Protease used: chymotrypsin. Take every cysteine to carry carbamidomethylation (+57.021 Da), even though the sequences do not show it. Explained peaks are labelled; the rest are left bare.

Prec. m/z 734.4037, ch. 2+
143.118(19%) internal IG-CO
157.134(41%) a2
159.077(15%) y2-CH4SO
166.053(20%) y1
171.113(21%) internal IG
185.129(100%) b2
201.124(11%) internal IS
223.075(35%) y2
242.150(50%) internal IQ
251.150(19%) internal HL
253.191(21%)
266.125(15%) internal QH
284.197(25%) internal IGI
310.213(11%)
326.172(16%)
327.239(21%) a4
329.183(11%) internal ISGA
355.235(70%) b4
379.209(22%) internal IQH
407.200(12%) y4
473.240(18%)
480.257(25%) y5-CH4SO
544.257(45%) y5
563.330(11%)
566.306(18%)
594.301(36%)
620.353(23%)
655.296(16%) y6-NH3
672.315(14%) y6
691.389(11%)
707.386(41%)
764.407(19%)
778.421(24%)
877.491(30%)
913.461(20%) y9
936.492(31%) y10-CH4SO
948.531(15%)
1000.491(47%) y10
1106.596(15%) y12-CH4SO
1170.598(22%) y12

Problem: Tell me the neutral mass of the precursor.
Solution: 1466.793 Da = 2 × (m/z − 1.00728).

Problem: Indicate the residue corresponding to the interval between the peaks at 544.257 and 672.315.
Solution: The residue mass of glutamine (Q) is 128.059, which matches the gap of 128.058.

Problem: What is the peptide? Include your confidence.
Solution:
  IAIGISGAIQHLAGM(ox)	confident, 99%